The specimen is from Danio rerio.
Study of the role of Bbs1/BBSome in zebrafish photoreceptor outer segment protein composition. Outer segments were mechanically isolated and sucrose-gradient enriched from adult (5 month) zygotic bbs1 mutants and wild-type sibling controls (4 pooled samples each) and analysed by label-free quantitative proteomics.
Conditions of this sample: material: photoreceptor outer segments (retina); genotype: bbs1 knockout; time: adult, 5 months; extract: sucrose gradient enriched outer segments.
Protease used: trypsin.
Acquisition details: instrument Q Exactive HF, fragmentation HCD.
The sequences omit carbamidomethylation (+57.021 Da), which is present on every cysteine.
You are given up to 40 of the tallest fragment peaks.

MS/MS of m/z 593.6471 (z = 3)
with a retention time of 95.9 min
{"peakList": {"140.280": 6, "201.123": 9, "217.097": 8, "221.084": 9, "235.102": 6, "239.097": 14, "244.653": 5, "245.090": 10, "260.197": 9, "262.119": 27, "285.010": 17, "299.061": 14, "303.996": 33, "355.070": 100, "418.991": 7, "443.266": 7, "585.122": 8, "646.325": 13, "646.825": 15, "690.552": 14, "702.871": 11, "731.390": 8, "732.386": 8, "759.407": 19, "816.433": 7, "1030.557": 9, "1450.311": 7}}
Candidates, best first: {"FNLLWDRDQLSMLK": 0.90}
Modified residues: none | Chemical formula: C81H127N21O22S | Precursor error: +0.5 ppm | Explained intensity: 28% | Bond coverage: 5 of 13 | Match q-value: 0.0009 | Source protein: Inositol polyphosphate 5-phosphatase K isoform X1 (inpp5kb, A0A8M2B261) | Protein's organism: Danio rerio | Precursor neutral mass: 1777.919 Da | Residues whose order the peaks leave open: W5-M12, L13-K14
Fragment assignments:
mz,ion
245.090,b(2)-NH3
260.197,y(2)
262.119,b(2)
646.325,y(10)^2+
646.825,y(10)^2+ M+1
702.871,y(11)^2+
759.407,y(12)^2+
816.433,y(13)^2+